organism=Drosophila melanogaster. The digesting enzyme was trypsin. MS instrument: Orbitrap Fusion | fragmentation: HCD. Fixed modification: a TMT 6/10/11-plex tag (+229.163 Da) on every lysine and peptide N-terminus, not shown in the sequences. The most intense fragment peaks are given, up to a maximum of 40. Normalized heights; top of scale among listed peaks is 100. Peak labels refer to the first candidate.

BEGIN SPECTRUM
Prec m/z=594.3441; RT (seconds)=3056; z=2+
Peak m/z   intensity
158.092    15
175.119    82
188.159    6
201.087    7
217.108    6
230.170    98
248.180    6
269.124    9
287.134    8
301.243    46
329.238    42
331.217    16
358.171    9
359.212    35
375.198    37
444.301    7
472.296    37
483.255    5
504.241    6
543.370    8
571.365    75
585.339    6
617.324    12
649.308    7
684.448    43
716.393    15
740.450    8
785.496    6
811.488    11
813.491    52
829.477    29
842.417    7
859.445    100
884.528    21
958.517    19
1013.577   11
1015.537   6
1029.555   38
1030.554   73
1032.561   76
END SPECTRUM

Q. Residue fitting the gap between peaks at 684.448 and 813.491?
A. The step is 129.043; glutamate (E) has residue mass 129.043 and matches it.

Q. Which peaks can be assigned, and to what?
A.
y1 175.119
y3 375.198
y4 504.241
y5 617.324
y6 716.393
y7 829.477
b1 359.212
b2 472.296
b3 571.365
b4 684.448
b5 813.491
b6 884.528
b7 1013.577
y1-NH3 158.092
y2-NH3 287.134
y3-NH3 358.171
a1 331.217
a2 444.301
a3 543.370
a5 785.496
p-H2O^2 585.339
internal EA 201.087
cleaved tag 230.170

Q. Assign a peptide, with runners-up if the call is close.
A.
- ELVIEAER, 90%
Another precursor seems to contribute: VPLSNAMAR, charge 2, m/z 594.34; its peaks: y6 649.308, b5 740.450, b6 811.488, y8 859.445